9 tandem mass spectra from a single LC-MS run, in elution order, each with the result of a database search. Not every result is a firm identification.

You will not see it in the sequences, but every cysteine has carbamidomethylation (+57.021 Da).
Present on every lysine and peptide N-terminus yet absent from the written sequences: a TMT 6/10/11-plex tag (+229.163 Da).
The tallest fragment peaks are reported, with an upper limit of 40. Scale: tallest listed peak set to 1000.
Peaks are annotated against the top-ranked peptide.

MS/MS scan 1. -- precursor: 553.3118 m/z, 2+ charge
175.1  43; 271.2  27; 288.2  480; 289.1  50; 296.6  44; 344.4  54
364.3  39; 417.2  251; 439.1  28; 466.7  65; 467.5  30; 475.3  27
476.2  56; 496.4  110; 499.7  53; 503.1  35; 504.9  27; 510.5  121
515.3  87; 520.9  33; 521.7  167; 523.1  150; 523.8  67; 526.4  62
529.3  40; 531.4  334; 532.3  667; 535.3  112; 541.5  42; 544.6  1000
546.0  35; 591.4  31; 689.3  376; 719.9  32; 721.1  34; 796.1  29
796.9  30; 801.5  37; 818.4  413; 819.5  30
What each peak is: y1 +R = 175.1, y2 +I = 288.2, y3 +E = 417.2, y4 +D = 532.3, b4 = 689.3, b5 +E = 818.4, y2-17 = 271.2, precursor-18^2 = 544.6, b5 iso1 = 819.5
Candidate: RTSDEIR
ID confidence: weak, 60%

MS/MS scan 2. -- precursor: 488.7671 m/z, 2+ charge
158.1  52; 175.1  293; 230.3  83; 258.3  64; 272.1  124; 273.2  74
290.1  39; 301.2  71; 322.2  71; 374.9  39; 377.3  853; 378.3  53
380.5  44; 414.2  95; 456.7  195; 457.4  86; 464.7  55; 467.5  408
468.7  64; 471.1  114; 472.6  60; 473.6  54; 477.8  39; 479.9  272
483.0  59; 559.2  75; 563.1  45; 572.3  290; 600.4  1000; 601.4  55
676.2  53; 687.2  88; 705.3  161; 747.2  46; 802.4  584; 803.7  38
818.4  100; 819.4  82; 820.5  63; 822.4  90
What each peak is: y1 +R = 175.1, y2 +D = 290.1, y3 +S = 377.3, y5 +AD = 563.1, y6 +L = 676.2, b1 +A = 301.2, b2 +L = 414.2, b4 +AD = 600.4, b5 +S = 687.2, b6 +D = 802.4, y1-17 = 158.1, y2-18 = 272.1, a3 = 457.4, a4 = 572.3, precursor-18^2 = 479.9, y3 iso1 = 378.3, b4 iso1 = 601.4
Candidate: ALADSDR
ID confidence: moderate, 70%

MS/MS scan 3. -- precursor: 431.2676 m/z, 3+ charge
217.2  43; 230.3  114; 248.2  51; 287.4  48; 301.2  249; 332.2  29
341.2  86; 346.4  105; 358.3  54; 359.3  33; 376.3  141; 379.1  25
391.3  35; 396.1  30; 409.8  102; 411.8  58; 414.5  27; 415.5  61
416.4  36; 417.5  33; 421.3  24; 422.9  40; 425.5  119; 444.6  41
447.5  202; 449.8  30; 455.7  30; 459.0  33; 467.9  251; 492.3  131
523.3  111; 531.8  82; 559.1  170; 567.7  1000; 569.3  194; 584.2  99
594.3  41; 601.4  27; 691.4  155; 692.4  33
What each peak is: y1 +K = 376.3, y2 +A = 447.5, y4 +PF = 691.4, y4^2 = 346.4, y6^2 +SR = 467.9, b3 +QSR = 601.4, b3^2 = 301.2, precursor-18^3 = 425.5, y4 iso1 = 692.4
Candidate: QSRPFAK
ID confidence: moderate, 75%

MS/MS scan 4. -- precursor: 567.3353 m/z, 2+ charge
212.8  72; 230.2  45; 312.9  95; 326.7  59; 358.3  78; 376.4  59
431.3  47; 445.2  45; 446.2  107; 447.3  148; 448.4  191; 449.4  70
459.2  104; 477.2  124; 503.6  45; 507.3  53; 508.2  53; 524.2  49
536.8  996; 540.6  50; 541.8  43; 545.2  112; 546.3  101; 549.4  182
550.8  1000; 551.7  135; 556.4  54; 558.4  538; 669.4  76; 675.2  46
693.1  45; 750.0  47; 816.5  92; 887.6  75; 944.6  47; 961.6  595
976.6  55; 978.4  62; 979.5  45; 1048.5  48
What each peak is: nothing assigned
Candidate: unknown

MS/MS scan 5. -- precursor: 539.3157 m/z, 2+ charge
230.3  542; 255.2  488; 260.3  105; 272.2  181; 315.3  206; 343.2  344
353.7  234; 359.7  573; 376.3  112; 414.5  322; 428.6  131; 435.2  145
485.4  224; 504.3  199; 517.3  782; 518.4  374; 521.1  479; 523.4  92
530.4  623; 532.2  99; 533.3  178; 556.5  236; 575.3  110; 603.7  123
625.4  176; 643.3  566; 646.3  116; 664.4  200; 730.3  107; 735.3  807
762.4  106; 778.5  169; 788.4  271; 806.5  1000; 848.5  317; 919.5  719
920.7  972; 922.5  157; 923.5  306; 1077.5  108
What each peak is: y2 +PR = 272.2, y3 +Y = 435.2, y5 +QT = 664.4, y6 +A = 735.3, b1 +L = 343.2, b2 +A = 414.5, b4 +QT = 643.3, b5 +Y = 806.5, y2-17 = 255.2, y5-18 = 646.3, b4-18 = 625.4, b5-18 = 788.4, a1 = 315.3, a5 = 778.5, precursor-18^2 = 530.4
Candidate: LAQTYPR
ID confidence: moderate, 65%

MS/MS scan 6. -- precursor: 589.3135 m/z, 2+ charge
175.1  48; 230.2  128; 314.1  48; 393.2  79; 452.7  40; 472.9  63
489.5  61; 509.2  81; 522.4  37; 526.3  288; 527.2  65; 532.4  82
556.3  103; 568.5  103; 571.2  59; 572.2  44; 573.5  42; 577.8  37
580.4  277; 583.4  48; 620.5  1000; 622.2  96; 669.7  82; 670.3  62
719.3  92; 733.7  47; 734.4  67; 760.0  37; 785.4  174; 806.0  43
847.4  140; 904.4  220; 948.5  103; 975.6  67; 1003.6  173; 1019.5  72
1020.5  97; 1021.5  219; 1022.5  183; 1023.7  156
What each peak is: y1 +R = 175.1, y4^2 +QGV = 230.2, y5 +Y = 622.2, y6 +Y = 785.4, b1 +Y = 393.2, b2 +Y = 556.3, b3 +Y = 719.3, b4 +Q = 847.4, b5 +G = 904.4, b6 +V = 1003.6, y3-17 = 314.1, precursor-18^2 = 580.4
Candidate: YYYQGVR
ID confidence: strong, 95%
Formula: C53[13C]4H81N12[15N]O14
Precursor error: -0.5 ppm
Cleavages seen: 6 of 6
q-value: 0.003
Organism: Paratrimastix pyriformis
Residues whose order the peaks leave open: none

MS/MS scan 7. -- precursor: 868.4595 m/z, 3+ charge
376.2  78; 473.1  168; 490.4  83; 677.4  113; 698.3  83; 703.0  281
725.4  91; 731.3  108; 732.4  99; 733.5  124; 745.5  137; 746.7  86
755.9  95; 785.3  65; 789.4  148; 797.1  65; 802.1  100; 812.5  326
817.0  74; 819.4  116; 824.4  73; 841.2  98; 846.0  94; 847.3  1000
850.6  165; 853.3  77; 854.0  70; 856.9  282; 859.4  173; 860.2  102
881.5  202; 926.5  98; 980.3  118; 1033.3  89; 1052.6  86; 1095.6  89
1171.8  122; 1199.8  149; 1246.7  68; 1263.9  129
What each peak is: nothing assigned
Candidate: no peptide assigned

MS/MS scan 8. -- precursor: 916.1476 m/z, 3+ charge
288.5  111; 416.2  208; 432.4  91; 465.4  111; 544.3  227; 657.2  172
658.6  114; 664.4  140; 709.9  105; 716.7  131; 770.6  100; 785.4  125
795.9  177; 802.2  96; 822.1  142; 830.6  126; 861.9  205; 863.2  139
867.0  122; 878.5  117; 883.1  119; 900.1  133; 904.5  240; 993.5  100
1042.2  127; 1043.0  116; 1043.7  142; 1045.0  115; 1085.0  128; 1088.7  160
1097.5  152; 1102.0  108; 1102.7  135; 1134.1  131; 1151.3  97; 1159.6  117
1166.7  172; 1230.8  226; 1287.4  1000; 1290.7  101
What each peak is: nothing assigned
Candidate: unassigned

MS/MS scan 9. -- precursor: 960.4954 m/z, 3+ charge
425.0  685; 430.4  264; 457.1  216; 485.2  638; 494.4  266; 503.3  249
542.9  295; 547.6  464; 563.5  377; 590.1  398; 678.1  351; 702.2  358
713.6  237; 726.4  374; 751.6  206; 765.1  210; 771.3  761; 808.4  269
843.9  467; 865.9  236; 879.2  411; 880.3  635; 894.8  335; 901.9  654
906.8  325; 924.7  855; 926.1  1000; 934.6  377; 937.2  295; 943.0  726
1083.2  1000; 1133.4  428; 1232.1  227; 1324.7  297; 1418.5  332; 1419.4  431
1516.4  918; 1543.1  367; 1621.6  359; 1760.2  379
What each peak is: nothing assigned
Candidate: unknown

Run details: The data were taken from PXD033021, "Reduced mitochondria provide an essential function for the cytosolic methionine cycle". The biological source of the sample is Paratrimastix pyriformis. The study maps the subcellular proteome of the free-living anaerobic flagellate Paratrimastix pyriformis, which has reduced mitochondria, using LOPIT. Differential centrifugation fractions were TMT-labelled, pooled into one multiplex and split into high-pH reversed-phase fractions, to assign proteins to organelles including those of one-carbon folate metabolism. The sample: material: cells; tmt channels: differential centrifugation subcellular fractions (LOPIT). The enzyme used for digestion was trypsin. Tandem mass spectra were obtained on Orbitrap Fusion by means of CID fragmentation. Fragment m/z values are accurate only to about 0.5.